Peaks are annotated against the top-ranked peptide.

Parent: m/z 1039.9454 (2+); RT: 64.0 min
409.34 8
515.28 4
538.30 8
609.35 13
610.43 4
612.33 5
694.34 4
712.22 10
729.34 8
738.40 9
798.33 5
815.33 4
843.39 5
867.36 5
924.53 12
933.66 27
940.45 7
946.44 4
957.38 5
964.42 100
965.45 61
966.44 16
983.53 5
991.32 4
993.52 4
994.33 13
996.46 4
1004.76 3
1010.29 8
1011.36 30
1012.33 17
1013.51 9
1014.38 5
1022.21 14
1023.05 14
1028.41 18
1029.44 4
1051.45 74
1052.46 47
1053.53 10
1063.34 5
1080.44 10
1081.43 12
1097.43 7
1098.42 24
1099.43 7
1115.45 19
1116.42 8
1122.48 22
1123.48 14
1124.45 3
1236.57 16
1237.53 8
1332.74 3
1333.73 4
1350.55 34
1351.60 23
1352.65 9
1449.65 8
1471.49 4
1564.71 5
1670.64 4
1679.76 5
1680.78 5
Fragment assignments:
ion	m/z
y3	409.34
y4	538.30
y5	609.35
y6	738.40
y7	867.36
y8	964.42
y9	1051.45
y10	1122.48
y11	1236.57
y12	1350.55
y13	1449.65
y14	1564.71
y15	1679.76
y17++	933.66
b5	515.28
b7	729.34
b8	843.39
b9	957.38
b10	1028.41
b11	1115.45
b16	1670.64
y8-H2O	946.44
y17-H2O++	924.53
b6-H2O	612.33
b7-NH3	712.22
b9-NH3	940.45
b10-H2O	1010.29
b10-NH3	1011.36
b11-H2O	1097.43
b11-NH3	1098.42
a8	815.33
y5 13C	610.43
y8 13C	965.45
b10-NH3 13C	1012.33
b10 13C	1029.44
y9 13C	1052.46
b11-NH3 13C	1099.43
b11 13C	1116.42
y10 13C	1123.48
y11 13C	1237.53
y12 13C	1351.60
y15 13C	1680.78
Call: NVGEDDVNNASPEEAEAYR - very strong, 99%
Modifications: none | Calculated monoisotopic mass: 2077.8825 Da | Explained intensity: 81% | Residues whose order the peaks leave open: N1-V2, G3-E4, A17-R19

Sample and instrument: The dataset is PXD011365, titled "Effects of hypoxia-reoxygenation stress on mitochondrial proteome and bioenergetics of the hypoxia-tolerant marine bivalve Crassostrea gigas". This sample is of Magallana gigas origin. The sample: material: gill mitochondria; extract: phosphoprotein-enriched mitochondrial proteins. For digestion, trypsin was used. Peptide fragmentation: CID. Fragment masses are of low resolution, good to about 0.5 m/z.